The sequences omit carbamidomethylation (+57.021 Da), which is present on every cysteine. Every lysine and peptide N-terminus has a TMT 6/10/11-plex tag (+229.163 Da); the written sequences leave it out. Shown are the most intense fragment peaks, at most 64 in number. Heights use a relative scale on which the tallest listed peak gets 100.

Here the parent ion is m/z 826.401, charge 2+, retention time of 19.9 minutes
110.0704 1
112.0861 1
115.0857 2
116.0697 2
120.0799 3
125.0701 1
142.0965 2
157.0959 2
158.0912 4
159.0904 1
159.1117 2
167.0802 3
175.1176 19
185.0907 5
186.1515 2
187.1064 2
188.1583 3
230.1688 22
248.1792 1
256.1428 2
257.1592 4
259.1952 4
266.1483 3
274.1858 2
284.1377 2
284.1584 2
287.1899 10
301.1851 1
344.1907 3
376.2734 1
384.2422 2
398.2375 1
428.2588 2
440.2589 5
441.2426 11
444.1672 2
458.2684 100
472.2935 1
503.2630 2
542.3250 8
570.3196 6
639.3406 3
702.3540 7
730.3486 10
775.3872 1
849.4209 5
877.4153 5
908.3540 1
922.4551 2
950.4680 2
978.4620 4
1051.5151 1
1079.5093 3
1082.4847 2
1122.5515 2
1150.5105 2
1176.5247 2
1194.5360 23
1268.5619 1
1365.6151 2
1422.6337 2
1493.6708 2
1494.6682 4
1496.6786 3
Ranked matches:
1) GPWCFTTDPSVR (99%)
Molecular formula: C71[13C]4H111N18[15N]O21S
Intensity explained: 88%
Backbone bonds with an ion: 10 of 11
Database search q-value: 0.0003
Matched peaks:
112.0861	Imm-R-NH3
120.0799	Imm-F
157.0959	PS-CO internal
158.0912	y1-NH3
159.0904	Imm-W
159.1117	SV-CO internal
167.0802	PS-H2O internal
175.1176	y1
185.0907	PS internal
187.1064	SV internal
230.1688	whole tag
256.1428	PW-CO internal
257.1592	y2-NH3
259.1952	a1
266.1483	PSV-H2O internal
274.1858	y2
284.1377	PW internal
284.1584	PSV internal
287.1899	b1
344.1907	y3-NH3
384.2422	b2
440.2589	y4-H2O
441.2426	y4-NH3
444.1672	PWC internal
458.2684	y4
542.3250	a3
570.3196	b3
702.3540	a4
730.3486	b4
775.3872	y7
849.4209	a5
877.4153	b5
922.4551	y8
950.4680	a6
978.4620	b6
1051.5151	a7
1079.5093	b7
1082.4847	y9
1176.5247	b8-H2O
1194.5360	b8
1268.5619	y10
1365.6151	y11

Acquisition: The digesting enzyme was trypsin. The peptide ions were fragmented by HCD.